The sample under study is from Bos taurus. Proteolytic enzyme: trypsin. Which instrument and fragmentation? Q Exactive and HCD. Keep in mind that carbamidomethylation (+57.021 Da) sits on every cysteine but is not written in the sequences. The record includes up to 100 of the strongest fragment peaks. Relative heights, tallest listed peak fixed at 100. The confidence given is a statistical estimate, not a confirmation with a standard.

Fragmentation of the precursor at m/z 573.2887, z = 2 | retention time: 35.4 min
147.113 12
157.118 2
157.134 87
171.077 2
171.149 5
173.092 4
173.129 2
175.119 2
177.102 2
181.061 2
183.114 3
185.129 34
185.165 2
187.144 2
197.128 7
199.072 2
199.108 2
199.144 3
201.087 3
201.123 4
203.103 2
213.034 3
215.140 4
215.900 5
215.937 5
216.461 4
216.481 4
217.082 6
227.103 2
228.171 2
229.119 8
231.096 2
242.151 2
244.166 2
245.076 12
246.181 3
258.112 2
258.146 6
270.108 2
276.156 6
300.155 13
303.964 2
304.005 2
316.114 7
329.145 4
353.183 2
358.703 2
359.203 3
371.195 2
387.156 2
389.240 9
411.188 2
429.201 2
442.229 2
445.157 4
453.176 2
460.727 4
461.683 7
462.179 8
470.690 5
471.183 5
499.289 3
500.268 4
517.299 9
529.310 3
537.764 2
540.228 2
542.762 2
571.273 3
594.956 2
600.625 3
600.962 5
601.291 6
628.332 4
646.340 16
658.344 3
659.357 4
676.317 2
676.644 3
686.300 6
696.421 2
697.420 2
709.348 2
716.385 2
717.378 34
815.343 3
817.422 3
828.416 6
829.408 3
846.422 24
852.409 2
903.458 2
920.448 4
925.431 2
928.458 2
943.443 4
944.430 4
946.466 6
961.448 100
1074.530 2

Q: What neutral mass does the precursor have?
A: 1144.563 Da; that is (m/z − 1.00728) times 2.

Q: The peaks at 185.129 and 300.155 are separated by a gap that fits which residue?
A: Gap of 115.026 observed, consistent with residue mass 115.027 for aspartate (D).

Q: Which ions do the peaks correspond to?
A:
961.448: y_8
157.134: a_2
185.129: b_2
717.378: y_6
846.422: y_7
646.340: y_5
300.155: b_3
245.076: int. DE
147.113: y_1
389.240: y_3
517.299: y_4
229.119: int. LD
316.114: int. DEA
828.416: y_7-H2O
276.156: y_2
217.082: int. DE-CO
258.146: y_2-H2O
944.430: y_8-NH3
628.332: y_5-H2O
201.123: int. LD-CO
943.443: y_8-H2O
173.092: int. EA-CO
329.145: int. AEQ
445.157: int. DEAE
500.268: y_4-NH3
499.289: y_4-H2O
201.087: int. EA
537.764: y_9++
242.151: int. QL
1074.530: y_9
371.195: int. EQL
429.201: b_4
411.188: b_4-H2O
852.409: b_8-H2O
442.229: int. AEQL
353.183: int. EQL-H2O

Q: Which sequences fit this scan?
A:
1. ALDEAEQLEK	99%

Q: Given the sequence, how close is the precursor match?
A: From the calculated m/z, 573.2879, an error of +1.5 ppm follows.